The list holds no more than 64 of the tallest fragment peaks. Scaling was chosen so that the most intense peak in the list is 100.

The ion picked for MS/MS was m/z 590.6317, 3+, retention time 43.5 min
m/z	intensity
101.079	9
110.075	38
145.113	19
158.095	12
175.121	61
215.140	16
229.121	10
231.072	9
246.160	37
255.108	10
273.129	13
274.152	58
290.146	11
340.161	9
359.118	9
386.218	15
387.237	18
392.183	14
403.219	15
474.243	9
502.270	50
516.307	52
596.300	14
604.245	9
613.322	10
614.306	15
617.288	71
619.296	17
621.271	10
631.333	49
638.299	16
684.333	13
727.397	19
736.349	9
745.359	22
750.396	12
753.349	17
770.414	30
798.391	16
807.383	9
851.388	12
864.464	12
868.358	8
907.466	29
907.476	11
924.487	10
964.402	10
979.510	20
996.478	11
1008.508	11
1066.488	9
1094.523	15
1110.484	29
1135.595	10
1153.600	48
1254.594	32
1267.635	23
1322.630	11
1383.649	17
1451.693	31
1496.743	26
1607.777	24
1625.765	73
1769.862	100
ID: (itraq4)-EIDDQTHRDIIDR - 0.99
Molecular formula: C70[13C]3H120N23[15N]O27 | Error: -5.3 ppm | Intensity explained: 49% | Backbone bonds with an ion: 11 of 12 | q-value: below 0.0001 | Neutral mass: 1768.873 Da | Residues whose order the peaks leave open: H7-R8
Ions assigned:
- 617.288: b4
- 175.121: y1
- 274.152: b1
- 516.307: y4
- 502.270: b3
- 631.333: y5
- 1153.600: y9
- 246.160: a1
- 1254.594: b9
- 770.414: y6-NH3
- 1496.743: y12
- 745.359: b5
- 387.237: b2
- 1383.649: y11
- 798.391: b12(2+)
- 614.306: y5-NH3
- 684.333: b10(2+)
- 158.095: y1-NH3
- 907.476: y7-NH3
- 290.146: y2
- 1008.508: y8-NH3
- 924.487: y7
- 613.322: y5-H2O
- 1135.595: y9-H2O
- 359.118: internal-DDQ

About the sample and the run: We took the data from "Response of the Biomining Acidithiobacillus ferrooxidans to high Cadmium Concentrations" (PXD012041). Taxon: Acidithiobacillus ferrooxidans ATCC 53993. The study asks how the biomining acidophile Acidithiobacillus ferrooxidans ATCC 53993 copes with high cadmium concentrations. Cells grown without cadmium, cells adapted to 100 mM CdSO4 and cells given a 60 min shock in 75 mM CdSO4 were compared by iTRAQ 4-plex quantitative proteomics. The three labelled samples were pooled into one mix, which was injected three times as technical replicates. Conditions of this sample: strain: ATCC 53993; material: cells; itraq mix: control (114), adapted to 100 mM CdSO4 (115), 60 min shock in 75 mM CdSO4 (116). The proteins underwent trypsin digestion. Data acquired on TripleTOF 5600.